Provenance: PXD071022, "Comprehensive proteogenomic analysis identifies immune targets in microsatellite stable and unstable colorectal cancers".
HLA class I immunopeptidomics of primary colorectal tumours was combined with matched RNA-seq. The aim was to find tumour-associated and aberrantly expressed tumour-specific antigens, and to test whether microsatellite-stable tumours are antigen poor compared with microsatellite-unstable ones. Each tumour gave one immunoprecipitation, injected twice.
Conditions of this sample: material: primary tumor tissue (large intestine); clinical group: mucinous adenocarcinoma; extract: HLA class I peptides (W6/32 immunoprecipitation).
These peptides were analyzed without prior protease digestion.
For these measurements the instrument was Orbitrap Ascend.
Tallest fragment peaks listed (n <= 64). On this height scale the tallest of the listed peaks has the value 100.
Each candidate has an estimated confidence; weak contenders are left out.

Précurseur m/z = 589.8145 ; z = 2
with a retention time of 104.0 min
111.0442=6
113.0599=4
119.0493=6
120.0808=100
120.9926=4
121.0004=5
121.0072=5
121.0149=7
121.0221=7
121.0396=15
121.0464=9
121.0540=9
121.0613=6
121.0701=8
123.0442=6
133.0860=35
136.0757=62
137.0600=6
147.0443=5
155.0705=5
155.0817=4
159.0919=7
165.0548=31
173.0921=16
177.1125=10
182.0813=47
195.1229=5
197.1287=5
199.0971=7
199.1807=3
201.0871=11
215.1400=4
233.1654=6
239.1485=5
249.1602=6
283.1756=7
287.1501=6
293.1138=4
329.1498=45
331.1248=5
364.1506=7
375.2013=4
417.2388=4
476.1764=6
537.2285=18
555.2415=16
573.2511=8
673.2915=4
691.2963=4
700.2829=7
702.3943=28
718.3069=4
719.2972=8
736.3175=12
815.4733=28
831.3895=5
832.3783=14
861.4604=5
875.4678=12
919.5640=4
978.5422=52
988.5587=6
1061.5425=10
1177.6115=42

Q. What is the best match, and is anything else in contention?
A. AEYLLREWV
Confidence: 99%

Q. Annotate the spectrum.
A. {"Y immonium": 136.0757, "y(7)+": 978.5422, "y(6)+": 815.4733, "y(5)+": 702.3943, "a(2)+": 173.0921, "b(7)+": 875.4678, "b(2)+": 201.0871, "b(8)+": 1061.5425, "W immonium": 159.0919, "b(3)+": 364.1506}

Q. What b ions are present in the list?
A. b2, b3, b7 and b8.

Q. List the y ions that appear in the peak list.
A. y5, y6 and y7.

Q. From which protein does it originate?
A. CCR4-NOT transcription complex subunit 1 (CNOT1, A5YKK6), residues 1852 to 1860.

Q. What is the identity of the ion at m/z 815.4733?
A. Assignment for m/z 815.4733: y(6)+, i.e. the last 6 residues (LLREWV), charge 1+.